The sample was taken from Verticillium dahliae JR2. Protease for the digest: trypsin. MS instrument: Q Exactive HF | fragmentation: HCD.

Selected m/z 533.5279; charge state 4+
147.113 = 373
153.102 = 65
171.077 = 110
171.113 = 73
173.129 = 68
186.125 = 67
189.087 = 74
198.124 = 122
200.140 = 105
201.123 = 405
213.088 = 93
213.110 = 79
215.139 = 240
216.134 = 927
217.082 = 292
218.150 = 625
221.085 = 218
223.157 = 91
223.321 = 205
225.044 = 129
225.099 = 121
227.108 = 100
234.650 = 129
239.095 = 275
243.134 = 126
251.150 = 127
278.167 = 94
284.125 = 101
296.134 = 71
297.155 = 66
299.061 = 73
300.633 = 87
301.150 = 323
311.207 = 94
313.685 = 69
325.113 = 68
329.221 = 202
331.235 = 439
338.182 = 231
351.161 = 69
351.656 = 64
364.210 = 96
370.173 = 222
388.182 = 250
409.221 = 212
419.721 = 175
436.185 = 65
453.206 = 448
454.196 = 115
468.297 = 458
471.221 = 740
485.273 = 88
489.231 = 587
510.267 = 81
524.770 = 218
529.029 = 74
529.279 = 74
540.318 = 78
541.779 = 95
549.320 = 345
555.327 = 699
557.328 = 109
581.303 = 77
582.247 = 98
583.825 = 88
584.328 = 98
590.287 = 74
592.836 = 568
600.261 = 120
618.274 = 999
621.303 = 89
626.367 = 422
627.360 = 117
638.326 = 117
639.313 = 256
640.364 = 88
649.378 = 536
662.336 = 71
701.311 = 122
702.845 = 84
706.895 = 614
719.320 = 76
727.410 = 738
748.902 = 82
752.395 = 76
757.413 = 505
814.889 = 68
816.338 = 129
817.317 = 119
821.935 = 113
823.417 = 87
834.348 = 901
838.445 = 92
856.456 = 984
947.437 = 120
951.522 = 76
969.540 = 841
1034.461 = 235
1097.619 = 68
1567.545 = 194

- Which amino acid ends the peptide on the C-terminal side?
  K (lysine).

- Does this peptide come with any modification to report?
  No, nothing to report.

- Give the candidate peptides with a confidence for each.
  KGDSTETDLSKIETASHIAK
Conf.: firm

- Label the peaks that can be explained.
  147.113 (y1), 218.150 (y2), 331.235 (y3), 468.297 (y4), 234.650 (y4++), 555.327 (y5), 278.167 (y5++), 626.367 (y6), 313.685 (y6++), 727.410 (y7), 364.210 (y7++), 856.456 (y8), 969.540 (y9), 485.273 (y9++), 1097.619 (y10), 549.320 (y10++), 592.836 (y11++), 649.378 (y12++), 706.895 (y13++), 757.413 (y14++), 821.935 (y15++), 186.125 (b2), 301.150 (b3), 388.182 (b4), 489.231 (b5), 618.274 (b6), 719.320 (b7), 834.348 (b8), 947.437 (b9), 1034.461 (b10), 638.326 (b12++), 702.845 (b13++), 662.336 (b19+++), 200.140 (y2-H2O), 201.123 (y2-NH3), 838.445 (y8-H2O), 419.721 (y8-H2O++), 951.522 (y9-H2O), 540.318 (y10-H2O++), 583.825 (y11-H2O++), 584.328 (y11-NH3++), 640.364 (y12-H2O++), 748.902 (y14-NH3++), 284.125 (b3-NH3), 370.173 (b4-H2O), 471.221 (b5-H2O), 600.261 (b6-H2O), 300.633 (b6-H2O++), 701.311 (b7-H2O), 351.161 (b7-H2O++), 351.656 (b7-NH3++), 816.338 (b8-H2O), 817.317 (b8-NH3), 529.029 (prec-H2O++++), 529.279 (prec-NH3++++), 171.077 (int(ST-H2O)), 189.087 (int(ST)), 198.124 (int(SK-H2O)), 215.139 (int(IE-CO)), 216.134 (int(SK)), 217.082 (int(TD)), 223.157 (int(HI-CO)), 225.099 (int(SH)), 243.134 (int(IE)), 251.150 (int(HI)), 296.134 (int(ASH)), 311.207 (int(LSK-H2O)), 329.221 (int(LSK)), 338.182 (int(SHI)), 409.221 (int(ASHI))

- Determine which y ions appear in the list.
  y1, y2, y3, y4, y5, y6, y7, y8, y9, y10, y11, y12, y13, y14 and y15.

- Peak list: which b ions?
  b2, b3, b4, b5, b6, b7, b8, b9, b10, b12, b13 and b19.